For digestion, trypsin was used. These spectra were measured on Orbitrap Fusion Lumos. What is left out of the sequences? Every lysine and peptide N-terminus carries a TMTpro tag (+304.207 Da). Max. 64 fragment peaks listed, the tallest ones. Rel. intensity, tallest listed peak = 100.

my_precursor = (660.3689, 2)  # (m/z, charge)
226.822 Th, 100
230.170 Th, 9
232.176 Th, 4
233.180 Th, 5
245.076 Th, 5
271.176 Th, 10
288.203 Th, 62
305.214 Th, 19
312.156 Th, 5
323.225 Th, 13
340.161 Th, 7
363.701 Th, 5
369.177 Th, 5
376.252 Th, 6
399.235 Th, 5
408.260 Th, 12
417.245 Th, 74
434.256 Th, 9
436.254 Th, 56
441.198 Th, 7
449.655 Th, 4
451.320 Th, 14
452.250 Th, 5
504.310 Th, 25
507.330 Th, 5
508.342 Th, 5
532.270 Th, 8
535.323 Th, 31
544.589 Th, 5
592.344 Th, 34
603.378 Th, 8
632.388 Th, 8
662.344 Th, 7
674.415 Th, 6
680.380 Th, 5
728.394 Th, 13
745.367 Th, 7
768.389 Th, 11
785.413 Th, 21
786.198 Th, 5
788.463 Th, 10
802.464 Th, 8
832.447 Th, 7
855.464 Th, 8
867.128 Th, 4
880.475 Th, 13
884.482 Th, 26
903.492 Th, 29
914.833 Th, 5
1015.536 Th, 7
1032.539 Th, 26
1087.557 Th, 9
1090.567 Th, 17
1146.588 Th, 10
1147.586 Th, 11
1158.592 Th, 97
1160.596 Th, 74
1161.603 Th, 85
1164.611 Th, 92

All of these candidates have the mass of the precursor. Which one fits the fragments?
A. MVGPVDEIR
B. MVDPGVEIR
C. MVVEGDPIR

It is A, MVGPVDEIR. Matched ions (b and y): 12 for A, 8 for B and 6 for C.

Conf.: almost certain, 99%
Assignments: 271.176 = y2-NH3, 288.203 = y2, 305.214 = cleaved tag, 312.156 = PVD internal, 369.177 = GPVD internal, 399.235 = y3-H2O, 408.260 = a1, 417.245 = y3, 436.254 = b1, 441.198 = PVDE internal, 507.330 = a2, 532.270 = y4, 535.323 = b2, 592.344 = b3, 728.394 = y6, 768.389 = y7-NH3, 785.413 = y7, 788.463 = b5, 884.482 = y8, 903.492 = b6, 1032.539 = b7